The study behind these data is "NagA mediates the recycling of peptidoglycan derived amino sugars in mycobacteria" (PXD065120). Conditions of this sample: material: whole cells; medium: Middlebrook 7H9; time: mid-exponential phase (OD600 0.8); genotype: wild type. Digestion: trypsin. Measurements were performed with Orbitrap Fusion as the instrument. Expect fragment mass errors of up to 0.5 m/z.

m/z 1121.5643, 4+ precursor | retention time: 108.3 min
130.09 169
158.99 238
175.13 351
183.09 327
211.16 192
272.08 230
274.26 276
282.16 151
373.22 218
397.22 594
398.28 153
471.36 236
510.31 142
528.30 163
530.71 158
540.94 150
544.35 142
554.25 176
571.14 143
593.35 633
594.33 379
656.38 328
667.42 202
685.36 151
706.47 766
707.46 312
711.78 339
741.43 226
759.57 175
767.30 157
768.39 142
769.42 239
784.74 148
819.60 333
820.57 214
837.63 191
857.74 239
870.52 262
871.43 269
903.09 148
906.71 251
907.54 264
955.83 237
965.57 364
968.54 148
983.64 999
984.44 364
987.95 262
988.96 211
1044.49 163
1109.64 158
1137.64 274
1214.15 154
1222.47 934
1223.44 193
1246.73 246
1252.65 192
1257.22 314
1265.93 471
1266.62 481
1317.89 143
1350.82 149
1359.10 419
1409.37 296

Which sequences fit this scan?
{"GKLEDLLTIPLADSSLTWSPEEIHEEVDNNCQSILGYVVR": 0.99}

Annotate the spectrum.
y_1 at 175.13; y_2 at 274.26; y_3 at 373.22; y_5 at 593.35; y_6 at 706.47; y_7 at 819.60; y_8 at 906.71; y_10 at 1137.64; y_17(2+) at 987.95; y_18(2+) at 1044.49; y_22(2+) at 1265.93; y_23(2+) at 1359.10; y_24(2+) at 1409.37; b_5(2+) at 272.08; b_6 at 656.38; b_7 at 769.42; b_8 at 870.52; b_9 at 983.64; b_10(2+) at 540.94; b_3-17 at 282.16; b_9-18 at 965.57; y_21(2+) or b_33(3+) at 1222.47; W immonium at 158.99; y_6 13C at 707.46; y_7 13C at 820.57; b_9 13C at 984.44